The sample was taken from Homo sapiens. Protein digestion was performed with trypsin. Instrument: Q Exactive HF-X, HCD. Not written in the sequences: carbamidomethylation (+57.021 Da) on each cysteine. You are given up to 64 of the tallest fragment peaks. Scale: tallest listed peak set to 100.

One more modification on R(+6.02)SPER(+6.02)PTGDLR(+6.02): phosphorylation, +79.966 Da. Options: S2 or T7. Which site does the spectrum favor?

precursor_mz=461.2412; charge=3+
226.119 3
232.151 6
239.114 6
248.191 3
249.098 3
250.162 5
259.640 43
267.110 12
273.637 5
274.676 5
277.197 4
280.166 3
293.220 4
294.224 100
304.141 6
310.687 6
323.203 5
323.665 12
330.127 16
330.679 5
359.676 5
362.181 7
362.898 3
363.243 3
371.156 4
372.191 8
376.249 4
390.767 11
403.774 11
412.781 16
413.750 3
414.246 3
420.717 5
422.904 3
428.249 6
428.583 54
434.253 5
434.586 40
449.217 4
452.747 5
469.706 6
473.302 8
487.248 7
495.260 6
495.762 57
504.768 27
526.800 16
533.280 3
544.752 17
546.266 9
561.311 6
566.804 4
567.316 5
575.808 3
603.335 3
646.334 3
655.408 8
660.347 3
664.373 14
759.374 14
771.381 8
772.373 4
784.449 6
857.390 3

ion(s): b2 at 330.127, y9^2+ at 526.800 and y6 at 664.373 | fits: S2 | does not fit: T7. The site is S2, and the peptide is written R(+6.02)S(+79.97)PER(+6.02)PTGDLR(+6.02).

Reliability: 0.99
Ion assignments: b2-H3PO4 232.151, y2-NH3 277.197, y2 294.224, b5-H3PO4^2+ 310.687, b2 330.127, b5^2+ 359.676, int. PTGD 371.156, y7^2+ 413.750, precursor-H3PO4^3+ 428.583, b9-H3PO4^2+ 495.762, y9^2+ 526.800, b9^2+ 544.752, y10-H3PO4^2+ 561.311, y5 567.316, y6 664.373